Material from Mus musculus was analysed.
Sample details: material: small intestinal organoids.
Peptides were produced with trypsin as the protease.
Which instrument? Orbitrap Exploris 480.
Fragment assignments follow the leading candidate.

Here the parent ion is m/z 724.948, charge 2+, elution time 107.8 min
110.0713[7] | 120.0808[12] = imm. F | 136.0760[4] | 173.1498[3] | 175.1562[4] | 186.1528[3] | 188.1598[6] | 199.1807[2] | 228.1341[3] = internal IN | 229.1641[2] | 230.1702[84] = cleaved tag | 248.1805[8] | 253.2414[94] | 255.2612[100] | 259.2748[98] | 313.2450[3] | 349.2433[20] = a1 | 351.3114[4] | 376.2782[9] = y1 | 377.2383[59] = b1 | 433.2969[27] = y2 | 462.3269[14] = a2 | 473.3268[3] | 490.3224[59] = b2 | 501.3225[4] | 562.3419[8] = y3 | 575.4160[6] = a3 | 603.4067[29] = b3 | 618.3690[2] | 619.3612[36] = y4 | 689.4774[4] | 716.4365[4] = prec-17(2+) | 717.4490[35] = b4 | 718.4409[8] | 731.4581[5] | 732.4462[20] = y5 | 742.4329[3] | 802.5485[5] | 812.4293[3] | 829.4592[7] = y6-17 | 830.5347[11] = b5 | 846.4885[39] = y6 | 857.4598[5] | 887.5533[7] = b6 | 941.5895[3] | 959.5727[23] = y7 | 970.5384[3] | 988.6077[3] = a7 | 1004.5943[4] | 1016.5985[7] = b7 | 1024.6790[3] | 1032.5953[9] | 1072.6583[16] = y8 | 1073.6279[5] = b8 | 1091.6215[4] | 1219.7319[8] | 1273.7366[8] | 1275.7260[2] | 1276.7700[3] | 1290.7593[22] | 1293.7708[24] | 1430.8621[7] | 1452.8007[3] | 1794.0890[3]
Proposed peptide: (tmt)-FLINLGQ(deam)GK(tmt), firm
Mods: a TMT 6/10/11-plex tag on the N-terminus, deamidation on Q7 and a TMT 6/10/11-plex tag on K9; Molecular formula: C62[13C]8H115N13[15N]2O17; Theoretical neutral mass: 1447.8804 Da; Matched intensity: 53%; Bonds covered: 8 of 8; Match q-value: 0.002; Protein: Galectin-2 (Lgals2, Q9CQW5); Location: 31-39; Protein's organism: Mus musculus; Neutral mass: 1447.881 Da; Order not shown by the fragments: none